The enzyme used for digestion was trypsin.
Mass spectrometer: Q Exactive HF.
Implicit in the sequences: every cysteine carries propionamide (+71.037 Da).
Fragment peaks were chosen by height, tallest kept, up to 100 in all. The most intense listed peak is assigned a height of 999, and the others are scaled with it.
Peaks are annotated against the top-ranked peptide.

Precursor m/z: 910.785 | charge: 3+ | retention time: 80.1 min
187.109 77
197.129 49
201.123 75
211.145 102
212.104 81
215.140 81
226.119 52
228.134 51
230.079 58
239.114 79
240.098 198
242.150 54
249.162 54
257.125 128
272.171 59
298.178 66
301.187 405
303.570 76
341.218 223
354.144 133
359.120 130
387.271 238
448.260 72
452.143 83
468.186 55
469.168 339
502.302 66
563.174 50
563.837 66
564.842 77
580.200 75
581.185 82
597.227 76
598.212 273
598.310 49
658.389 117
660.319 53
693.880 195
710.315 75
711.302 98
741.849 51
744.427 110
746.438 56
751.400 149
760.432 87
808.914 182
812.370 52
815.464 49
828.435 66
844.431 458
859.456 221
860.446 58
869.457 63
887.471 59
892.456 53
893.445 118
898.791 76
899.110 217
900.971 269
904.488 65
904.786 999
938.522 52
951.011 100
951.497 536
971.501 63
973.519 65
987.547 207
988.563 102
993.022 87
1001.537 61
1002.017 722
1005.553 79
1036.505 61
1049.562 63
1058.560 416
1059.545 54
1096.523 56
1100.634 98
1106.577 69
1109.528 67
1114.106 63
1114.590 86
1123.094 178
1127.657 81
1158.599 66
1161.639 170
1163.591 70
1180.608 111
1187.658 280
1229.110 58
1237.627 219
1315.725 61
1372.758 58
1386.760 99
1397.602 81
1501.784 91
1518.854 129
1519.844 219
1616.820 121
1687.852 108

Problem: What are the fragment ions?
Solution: {"387.271": "y_3", "502.302": "y_4", "744.427": "y_6", "859.456": "y_7", "987.547": "y_8", "1100.634": "y_9", "1187.658": "y_10", "1315.725": "y_11", "1386.760": "y_12", "693.880": "y_12(2+)", "1501.784": "y_13", "751.400": "y_13(2+)", "1616.820": "y_14", "808.914": "y_14(2+)", "1687.852": "y_15", "844.431": "y_15(2+)", "900.971": "y_16(2+)", "951.497": "y_17(2+)", "1002.017": "y_18(2+)", "1058.560": "y_19(2+)", "1123.094": "y_20(2+)", "1180.608": "y_21(2+)", "1237.627": "y_22(2+)", "257.125": "b_2", "892.456": "y_16-17(2+)", "993.022": "y_18-18(2+)", "1049.562": "y_19-18(2+)", "1229.110": "y_22-17(2+)", "239.114": "b_2-18", "240.098": "b_2-17", "354.144": "b_3-17", "468.186": "b_4-18", "469.168": "b_4-17", "597.227": "b_5-18", "598.212": "b_5-17", "710.315": "b_6-18", "711.302": "b_6-17", "1096.523": "b_10-18", "1397.602": "b_13-18", "904.786": "parent-18(3+)", "197.129": "int(LT-18)", "201.123": "int(SL)", "215.140": "int(LT)", "230.079": "int(ND)", "359.120": "int(NDE)"}

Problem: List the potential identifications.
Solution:
- QQNDELTTLADDAQSLKDEIDVLR - 99%

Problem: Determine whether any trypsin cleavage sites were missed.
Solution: 1 altogether: after K17.

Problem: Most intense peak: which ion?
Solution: m/z 904.786 is assigned as parent-18(3+), that is, the whole peptide after loss of water.